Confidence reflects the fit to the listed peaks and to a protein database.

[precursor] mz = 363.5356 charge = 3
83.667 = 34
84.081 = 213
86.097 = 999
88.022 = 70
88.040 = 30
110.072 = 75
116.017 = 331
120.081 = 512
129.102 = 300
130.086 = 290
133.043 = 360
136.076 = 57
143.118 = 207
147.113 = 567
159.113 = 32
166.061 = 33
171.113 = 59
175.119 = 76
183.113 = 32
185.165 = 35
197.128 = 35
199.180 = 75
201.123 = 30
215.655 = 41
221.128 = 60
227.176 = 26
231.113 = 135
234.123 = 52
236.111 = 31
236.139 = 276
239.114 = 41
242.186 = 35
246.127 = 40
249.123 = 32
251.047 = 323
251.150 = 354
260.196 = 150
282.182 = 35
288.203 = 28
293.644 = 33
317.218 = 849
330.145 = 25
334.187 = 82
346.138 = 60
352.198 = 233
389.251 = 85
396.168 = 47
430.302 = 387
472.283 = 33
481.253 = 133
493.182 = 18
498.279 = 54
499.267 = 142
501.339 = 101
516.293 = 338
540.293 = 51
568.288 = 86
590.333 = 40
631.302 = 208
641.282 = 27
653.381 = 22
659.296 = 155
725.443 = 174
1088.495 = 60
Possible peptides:
1. LHTFC(+57.02)IGLK | very high
Modified residues: carbamidomethylation on C5
Elemental formula: C50H81N13O12S
Calculated mass: 1087.5848 Da
Share of listed intensity explained: 70%
Neutral mass: 1087.585 Da
Order not fixed by the main ion series: L1-H2
Assigned peaks:
83.667 = 34 ?
84.081 = 213 imm(K-NH3)
86.097 = 999 imm(L/I)
88.022 = 70 ?
88.040 = 30 ?
110.072 = 75 imm(H)
116.017 = 331 ?
120.081 = 512 imm(F)
129.102 = 300 y1-H2O
130.086 = 290 y1-NH3
133.043 = 360 imm(C(cam))
136.076 = 57 ?
143.118 = 207 int(IG-CO)
147.113 = 567 y1
159.113 = 32 y3 2+
166.061 = 33 ?
171.113 = 59 int(IG)
175.119 = 76 ?
183.113 = 32 ?
185.165 = 35 ?
197.128 = 35 ?
199.180 = 75 ?
201.123 = 30 ?
215.655 = 41 y4 2+
221.128 = 60 int(TF-CO)
227.176 = 26 ?
231.113 = 135 int(TF-H2O)
234.123 = 52 ?
236.111 = 31 ?
236.139 = 276 ?
239.114 = 41 int(HT)
242.186 = 35 y2-H2O
246.127 = 40 ?
249.123 = 32 int(TF)
251.047 = 323 ?
251.150 = 354 b2
260.196 = 150 y2
282.182 = 35 ?
288.203 = 28 ?
293.644 = 33 ?
317.218 = 849 y3
330.145 = 25 ?
334.187 = 82 b3-H2O
346.138 = 60 ?
352.198 = 233 b3
389.251 = 85 ?
396.168 = 47 ?
430.302 = 387 y4
472.283 = 33 ?
481.253 = 133 b4-H2O
493.182 = 18 ?
498.279 = 54 ?
499.267 = 142 b4
501.339 = 101 ?
516.293 = 338 ?
540.293 = 51 ?
568.288 = 86 ?
590.333 = 40 y5
631.302 = 208 a5
641.282 = 27 b5-H2O
653.381 = 22 ?
659.296 = 155 b5
725.443 = 174 ?
1088.495 = 60 ?

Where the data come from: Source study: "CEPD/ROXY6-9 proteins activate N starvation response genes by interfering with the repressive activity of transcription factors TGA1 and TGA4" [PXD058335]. Sample: Arabidopsis thaliana. Recorded for this sample: strain: Col-0; material: root; treatment: biotin 150 µM, 1 h; extract: streptavidin pull-down of biotinylated proteins. The digesting enzyme was trypsin. Source instrument: Q Exactive HF. Note that fragments of known charge are reported as if singly charged.